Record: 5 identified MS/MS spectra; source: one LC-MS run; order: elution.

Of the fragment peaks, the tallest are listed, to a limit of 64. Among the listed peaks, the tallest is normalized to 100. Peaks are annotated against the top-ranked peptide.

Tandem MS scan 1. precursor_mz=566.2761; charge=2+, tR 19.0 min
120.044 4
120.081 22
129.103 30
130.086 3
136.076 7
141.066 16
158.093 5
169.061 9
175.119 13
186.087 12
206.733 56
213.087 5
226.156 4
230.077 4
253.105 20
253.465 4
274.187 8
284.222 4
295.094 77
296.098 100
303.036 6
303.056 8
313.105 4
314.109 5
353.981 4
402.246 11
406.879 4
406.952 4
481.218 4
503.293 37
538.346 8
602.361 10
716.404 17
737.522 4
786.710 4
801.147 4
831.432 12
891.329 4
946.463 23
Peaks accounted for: 175.119 y1, 274.187 y2, 402.246 y3, 503.293 y4, 602.361 y5, 716.404 y6, 831.432 y7, 946.463 y8, 186.087 b2, 169.061 b2-NH3, 158.093 a2
Possible peptides:
  ANDDNVTQVR (prob. 0.99)
Mods: none | Cleavages seen: 8 of 9 | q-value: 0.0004 | Order not fixed by the main ion series: A1-N2

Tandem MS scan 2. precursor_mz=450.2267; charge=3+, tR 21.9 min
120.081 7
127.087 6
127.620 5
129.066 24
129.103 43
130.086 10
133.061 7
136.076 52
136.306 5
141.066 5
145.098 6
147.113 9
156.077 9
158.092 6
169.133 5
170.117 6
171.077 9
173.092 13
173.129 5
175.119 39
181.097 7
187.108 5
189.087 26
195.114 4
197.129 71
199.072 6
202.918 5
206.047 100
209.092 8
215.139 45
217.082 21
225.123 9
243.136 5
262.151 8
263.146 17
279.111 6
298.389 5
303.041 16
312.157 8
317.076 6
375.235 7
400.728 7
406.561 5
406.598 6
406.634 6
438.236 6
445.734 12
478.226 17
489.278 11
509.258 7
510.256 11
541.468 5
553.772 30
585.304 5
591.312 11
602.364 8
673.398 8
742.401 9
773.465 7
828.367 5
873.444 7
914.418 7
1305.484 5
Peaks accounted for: 175.119 y1, 262.151 y2, 375.235 y3, 489.278 y4, 445.734 y7²⁺, 510.256 y8²⁺, 553.772 y9²⁺, 243.136 b2, 158.092 y1-NH3, 742.401 y6-NH3, 873.444 y7-NH3, 225.123 b2-H2O, 312.157 b3-H2O, 215.139 a2
Possible peptides:
  EISEMNRNISR (prob. 0.99)
Mods: none | Cleavages seen: 7 of 10 | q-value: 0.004 | Order not fixed by the main ion series: E1-I2, M5-R7

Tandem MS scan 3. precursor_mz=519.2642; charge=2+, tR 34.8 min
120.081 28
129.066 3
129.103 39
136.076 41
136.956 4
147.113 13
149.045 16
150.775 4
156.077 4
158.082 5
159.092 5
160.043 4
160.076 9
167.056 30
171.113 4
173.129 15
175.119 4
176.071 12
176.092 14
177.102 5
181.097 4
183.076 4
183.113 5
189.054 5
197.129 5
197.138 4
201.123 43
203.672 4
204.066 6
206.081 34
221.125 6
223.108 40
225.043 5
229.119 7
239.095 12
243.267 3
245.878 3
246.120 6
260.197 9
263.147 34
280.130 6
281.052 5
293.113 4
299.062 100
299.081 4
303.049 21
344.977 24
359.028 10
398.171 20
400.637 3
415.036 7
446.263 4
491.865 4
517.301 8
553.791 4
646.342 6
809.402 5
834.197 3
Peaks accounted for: 147.113 y1, 260.197 y2, 446.263 y4, 517.301 y5, 646.342 y6, 809.402 y7, 229.119 b2, 129.103 y1-H2O, 201.123 a2, 136.076 Imm-Y
Possible peptides:
  DLYEAGELK (prob. 0.90)
Mods: none | Cleavages seen: 6 of 8 | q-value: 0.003 | Order not fixed by the main ion series: D1-L2, G6-E7

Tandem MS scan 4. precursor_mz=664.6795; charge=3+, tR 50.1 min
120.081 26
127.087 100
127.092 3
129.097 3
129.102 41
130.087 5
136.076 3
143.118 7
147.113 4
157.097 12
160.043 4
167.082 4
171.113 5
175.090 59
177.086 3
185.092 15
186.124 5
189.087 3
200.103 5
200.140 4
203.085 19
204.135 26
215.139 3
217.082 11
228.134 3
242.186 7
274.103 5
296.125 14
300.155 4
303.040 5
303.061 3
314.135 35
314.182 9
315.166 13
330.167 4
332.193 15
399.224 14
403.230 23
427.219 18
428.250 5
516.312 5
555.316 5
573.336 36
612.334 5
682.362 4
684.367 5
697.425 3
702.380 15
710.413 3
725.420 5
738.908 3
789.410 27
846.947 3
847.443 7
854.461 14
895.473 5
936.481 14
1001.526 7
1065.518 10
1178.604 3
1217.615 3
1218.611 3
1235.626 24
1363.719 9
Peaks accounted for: 147.113 y1, 204.135 y2, 332.193 y3, 403.230 y4, 516.312 y5, 573.336 y6, 702.380 y7, 789.410 y8, 936.481 y9, 1065.518 y10, 1178.604 y11, 1235.626 y12, 1363.719 y13, 682.362 y13²⁺, 738.908 y14²⁺, 846.947 y16²⁺, 895.473 y17²⁺, 203.085 b2, 129.102 y1-H2O, 130.087 y1-NH3, 186.124 y2-H2O, 314.182 y3-H2O, 315.166 y3-NH3, 684.367 y7-H2O, 1217.615 y12-H2O, 1218.611 y12-NH3, 175.090 a2, 143.118 GL-CO internal, 157.097 PS-CO internal, 167.082 PS-H2O internal, 171.113 GL internal, 185.092 PS internal, 189.087 SE-CO internal, 200.103 AQ internal, 217.082 SE internal, 242.186 IK internal, 274.103 SEG internal, 296.125 PSE-H2O internal, 300.155 GLE internal, 314.135 PSE internal, 330.167 SEI internal, 427.219 PSEI internal, 428.250 EIKG internal, 555.316 PSEIK internal, 612.334 PSEIKG internal, 120.081 Imm-F
Possible peptides:
  AMPSEIKGLEFSEGLAQGK (prob. 0.99)
Mods: none | Cleavages seen: 16 of 18 | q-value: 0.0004 | Order not fixed by the main ion series: A1-M2, S4-E5

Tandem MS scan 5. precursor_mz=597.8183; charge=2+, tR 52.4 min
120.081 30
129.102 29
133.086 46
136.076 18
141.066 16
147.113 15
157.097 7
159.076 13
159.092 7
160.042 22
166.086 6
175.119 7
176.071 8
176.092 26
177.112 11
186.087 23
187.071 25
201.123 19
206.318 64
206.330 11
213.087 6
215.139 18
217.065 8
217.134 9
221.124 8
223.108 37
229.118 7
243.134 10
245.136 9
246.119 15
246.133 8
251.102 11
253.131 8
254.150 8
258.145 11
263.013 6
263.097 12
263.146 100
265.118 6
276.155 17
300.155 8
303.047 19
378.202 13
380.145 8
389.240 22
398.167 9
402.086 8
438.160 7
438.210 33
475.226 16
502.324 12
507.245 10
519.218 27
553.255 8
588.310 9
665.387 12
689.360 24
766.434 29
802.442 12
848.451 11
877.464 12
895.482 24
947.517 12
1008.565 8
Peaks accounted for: 147.113 y1, 276.155 y2, 389.240 y3, 502.324 y4, 665.387 y5, 766.434 y6, 895.482 y7, 1008.565 y8, 187.071 b2, 300.155 b3, 129.102 y1-H2O, 258.145 y2-H2O, 877.464 y7-H2O, 159.076 a2, 378.202 TYL internal, 507.245 IETY internal, 136.076 Imm-Y
Possible peptides:
  ADIETYLLEK (prob. 0.99)
Mods: none | Cleavages seen: 8 of 9 | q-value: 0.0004 | Order not fixed by the main ion series: A1-D2

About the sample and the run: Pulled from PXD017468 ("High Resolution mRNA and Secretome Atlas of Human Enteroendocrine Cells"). Sample: Homo sapiens. Recorded for this sample: material: organoid conditioned medium; treatment: forskolin; dose: 10 µM; time: 24 h secretion after 5 days differentiation; extract: 10 kDa filtrate, endogenous peptides. Protease: trypsin. Mass spectrometer: Q Exactive HF. Fragmentation method: HCD.